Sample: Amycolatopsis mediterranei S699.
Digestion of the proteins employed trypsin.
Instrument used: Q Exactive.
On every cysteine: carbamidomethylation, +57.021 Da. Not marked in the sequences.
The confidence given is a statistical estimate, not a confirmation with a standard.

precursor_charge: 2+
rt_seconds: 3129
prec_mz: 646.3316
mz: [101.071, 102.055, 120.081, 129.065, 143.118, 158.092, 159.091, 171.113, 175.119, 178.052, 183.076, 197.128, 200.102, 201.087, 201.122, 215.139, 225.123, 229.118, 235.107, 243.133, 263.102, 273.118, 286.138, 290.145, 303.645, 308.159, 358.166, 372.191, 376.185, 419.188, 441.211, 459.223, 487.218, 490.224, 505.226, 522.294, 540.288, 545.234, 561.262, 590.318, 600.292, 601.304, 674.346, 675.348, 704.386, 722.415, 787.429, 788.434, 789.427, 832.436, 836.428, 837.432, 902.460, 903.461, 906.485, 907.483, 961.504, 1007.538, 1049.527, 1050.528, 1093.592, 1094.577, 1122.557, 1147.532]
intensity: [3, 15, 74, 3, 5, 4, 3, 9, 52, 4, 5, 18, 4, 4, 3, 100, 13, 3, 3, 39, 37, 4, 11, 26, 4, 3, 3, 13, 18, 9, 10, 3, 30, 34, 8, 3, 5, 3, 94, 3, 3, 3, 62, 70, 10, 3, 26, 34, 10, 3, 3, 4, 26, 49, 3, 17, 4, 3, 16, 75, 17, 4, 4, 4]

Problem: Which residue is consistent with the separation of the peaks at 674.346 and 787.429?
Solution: The spacing comes out at 113.083. That corresponds to leucine or isoleucine (L/I), residue mass 113.084.

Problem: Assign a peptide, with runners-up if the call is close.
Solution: ELFDLLAAEDR 99%

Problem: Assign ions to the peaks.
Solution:
102.055,a(1)
120.081,imm. F
158.092,y(1)-NH3
175.119,y(1)
183.076,int(AE-H2O)
201.087,int(AE)
201.122,int(DL-CO)
215.139,a(2)
225.123,b(2)-H2O
229.118,int(DL)
235.107,int(FD-CO)
243.133,b(2)
263.102,int(FD)
273.118,y(2)-NH3
290.145,y(2)
372.191,b(3)-H2O
376.185,int(LFD)
419.188,y(3)
487.218,b(4)-H2O
490.224,y(4)
505.226,b(4)
561.262,y(5)
674.346,y(6)
787.429,y(7)
902.460,y(8)
1049.527,y(9)

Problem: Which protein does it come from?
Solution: O-methyltransferase family protein (RAM_09260, A0A9R0NTJ5), residues 185 to 195.